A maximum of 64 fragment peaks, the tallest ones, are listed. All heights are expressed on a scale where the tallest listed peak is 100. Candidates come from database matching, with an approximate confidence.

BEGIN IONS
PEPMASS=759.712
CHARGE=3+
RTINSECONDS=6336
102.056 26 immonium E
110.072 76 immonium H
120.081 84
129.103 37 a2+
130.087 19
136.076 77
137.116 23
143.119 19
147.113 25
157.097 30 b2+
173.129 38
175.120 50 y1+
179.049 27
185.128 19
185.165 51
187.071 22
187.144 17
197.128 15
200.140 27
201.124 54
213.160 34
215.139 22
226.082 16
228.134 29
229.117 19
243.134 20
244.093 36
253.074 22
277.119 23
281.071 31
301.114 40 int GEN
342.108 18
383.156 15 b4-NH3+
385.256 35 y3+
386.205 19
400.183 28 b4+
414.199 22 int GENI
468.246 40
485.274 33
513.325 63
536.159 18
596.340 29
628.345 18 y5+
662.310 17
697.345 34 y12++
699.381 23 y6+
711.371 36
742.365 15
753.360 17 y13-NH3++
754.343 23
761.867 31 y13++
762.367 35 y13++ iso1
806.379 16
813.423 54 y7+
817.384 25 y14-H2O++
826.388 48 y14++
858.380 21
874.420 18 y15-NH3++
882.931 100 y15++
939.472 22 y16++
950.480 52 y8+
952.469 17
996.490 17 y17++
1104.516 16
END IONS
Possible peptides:
#1 VGENILEESENLHNADQPLR	0.99
PTMs: none; Theoretical neutral mass: 2276.1033 Da; Share of listed intensity explained: 42%; Bond coverage: 13 of 19; Measured neutral mass: 2276.114 Da

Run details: Organism: Homo sapiens. Sample conditions: material: formalin-fixed paraffin-embedded tumor tissue; clinical group: diffuse large B-cell lymphoma; mixed: patient tumor and super-SILAC cell line standard; extract: tryptic peptides, strong anion exchange fractionation. Fragmentation technique: HCD.